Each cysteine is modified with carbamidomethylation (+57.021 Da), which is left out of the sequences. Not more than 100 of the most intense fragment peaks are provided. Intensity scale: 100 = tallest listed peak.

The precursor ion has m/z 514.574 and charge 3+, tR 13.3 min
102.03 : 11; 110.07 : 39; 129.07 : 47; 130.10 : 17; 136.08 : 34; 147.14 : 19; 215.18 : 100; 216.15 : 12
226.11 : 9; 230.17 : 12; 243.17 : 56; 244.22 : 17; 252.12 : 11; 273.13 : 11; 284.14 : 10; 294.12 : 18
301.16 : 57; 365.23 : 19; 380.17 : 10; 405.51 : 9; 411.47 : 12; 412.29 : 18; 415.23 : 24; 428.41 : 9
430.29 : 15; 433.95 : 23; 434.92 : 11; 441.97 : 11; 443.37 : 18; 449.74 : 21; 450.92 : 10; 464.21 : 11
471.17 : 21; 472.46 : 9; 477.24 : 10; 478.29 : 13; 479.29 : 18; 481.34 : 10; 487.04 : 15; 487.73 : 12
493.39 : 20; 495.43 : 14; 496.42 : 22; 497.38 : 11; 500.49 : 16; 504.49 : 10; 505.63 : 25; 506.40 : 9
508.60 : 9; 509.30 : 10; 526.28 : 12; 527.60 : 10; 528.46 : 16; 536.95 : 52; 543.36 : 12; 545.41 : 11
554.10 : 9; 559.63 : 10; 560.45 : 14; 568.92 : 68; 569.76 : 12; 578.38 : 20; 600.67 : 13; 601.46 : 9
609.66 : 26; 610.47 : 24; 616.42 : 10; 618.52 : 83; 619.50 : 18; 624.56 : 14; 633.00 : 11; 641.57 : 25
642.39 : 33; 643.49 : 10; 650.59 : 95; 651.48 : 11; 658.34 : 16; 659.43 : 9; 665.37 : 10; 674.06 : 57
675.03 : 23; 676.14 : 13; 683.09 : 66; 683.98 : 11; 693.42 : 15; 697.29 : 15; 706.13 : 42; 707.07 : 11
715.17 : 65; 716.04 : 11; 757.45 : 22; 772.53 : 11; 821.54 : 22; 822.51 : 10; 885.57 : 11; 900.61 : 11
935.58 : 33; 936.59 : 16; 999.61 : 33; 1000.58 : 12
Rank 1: LEYHNKDYNAM[Oxidation]K
How sure: very high, 99%
Mods: oxidation on M11
Elemental formula: C67H100N18O22S
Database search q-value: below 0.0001
Source protein: Uncharacterized protein (TGME49_245450, A0A125YKF9)
Precursor neutral mass: 1540.700 Da
Ions assigned: [(147.14, "y1"), (294.12, "y2"), (365.23, "y3"), (479.29, "y4"), (642.39, "y5"), (757.45, "y6"), (885.57, "y7"), (443.37, "y7++"), (999.61, "y8"), (500.49, "y8++"), (568.92, "y9++"), (650.59, "y10++"), (715.17, "y11++"), (243.17, "b2"), (543.36, "b4"), (900.61, "b7"), (301.16, "b7+++"), (129.07, "y1-H2O"), (215.18, "a2"), (110.07, "imm H"), (136.08, "imm Y"), (643.49, "y5 M+1"), (1000.58, "y8 M+1")]

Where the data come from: Source species: Toxoplasma gondii. Enzyme used for proteolysis: trypsin. Mass spectrometer used: Orbitrap Eclipse. MS2 resolution: low (0.5 m/z tolerance).